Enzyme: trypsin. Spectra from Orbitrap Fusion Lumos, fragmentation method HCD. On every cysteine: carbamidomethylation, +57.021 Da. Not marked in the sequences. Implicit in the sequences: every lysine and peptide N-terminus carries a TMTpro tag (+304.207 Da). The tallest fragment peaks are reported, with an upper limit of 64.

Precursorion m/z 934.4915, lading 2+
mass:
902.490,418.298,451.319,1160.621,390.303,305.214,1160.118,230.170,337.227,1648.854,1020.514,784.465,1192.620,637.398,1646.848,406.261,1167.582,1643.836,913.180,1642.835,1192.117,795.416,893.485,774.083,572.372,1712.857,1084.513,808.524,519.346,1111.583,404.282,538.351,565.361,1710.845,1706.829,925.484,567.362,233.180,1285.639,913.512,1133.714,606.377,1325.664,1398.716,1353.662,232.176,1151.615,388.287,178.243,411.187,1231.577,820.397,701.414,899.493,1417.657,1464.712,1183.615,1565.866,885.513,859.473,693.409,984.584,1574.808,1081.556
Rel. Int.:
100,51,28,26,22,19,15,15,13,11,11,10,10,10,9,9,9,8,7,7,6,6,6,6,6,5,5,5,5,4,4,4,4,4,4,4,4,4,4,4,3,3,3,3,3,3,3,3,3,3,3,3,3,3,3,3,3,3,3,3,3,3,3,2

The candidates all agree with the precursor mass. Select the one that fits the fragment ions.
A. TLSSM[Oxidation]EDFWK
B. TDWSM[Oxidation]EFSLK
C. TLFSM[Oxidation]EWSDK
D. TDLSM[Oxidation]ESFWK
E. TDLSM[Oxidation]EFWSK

(A)

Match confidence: firm, 99%
Annotated peaks: 902.490 = precursor-CH4SO²⁺ | 451.319 = y1 | 305.214 = whole tag | 1020.514 = b7-CH4SO | 784.465 = y3 | 637.398 = y2 | 406.261 = b1 | 1167.582 = b8-CH4SO | 1084.513 = b7 | 519.346 = b2 | 925.484 = precursor-H2O²⁺ | 1285.639 = y8-CH4SO | 606.377 = b3 | 1398.716 = y9-CH4SO | 1353.662 = b9-CH4SO | 1231.577 = b8 | 899.493 = y4 | 1417.657 = b9 | 693.409 = b4